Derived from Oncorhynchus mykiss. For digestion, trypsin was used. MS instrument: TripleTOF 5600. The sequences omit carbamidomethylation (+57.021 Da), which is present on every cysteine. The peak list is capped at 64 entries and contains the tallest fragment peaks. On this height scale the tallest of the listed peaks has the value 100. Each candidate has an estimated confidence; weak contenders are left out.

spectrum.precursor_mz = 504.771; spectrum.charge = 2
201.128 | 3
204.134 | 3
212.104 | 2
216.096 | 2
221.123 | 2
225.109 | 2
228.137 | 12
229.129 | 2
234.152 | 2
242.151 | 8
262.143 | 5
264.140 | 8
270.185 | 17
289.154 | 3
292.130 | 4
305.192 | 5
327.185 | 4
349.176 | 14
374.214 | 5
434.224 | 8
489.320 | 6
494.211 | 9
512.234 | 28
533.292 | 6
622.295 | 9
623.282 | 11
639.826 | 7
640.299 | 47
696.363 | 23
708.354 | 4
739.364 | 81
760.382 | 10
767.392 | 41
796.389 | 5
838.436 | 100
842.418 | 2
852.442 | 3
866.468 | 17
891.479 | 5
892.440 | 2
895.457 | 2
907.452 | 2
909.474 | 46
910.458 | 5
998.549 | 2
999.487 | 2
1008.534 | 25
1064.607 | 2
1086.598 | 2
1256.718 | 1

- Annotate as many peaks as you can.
  y7	838.44
y6	739.36
y5	640.30
y8	909.47
y4	512.23
b3	270.19
y3	349.18
int(VQ)	228.14
y5-17	623.28
y5-18	622.30
y2	262.14
y8-18	891.48
int(QY)	292.13
y8-17	892.44

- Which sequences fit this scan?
  #1 VAVVQYSDK - 0.99

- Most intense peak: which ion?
  m/z 838.436 is labelled y7, which refers to the last 7 residues (VVQYSDK), charge 1+.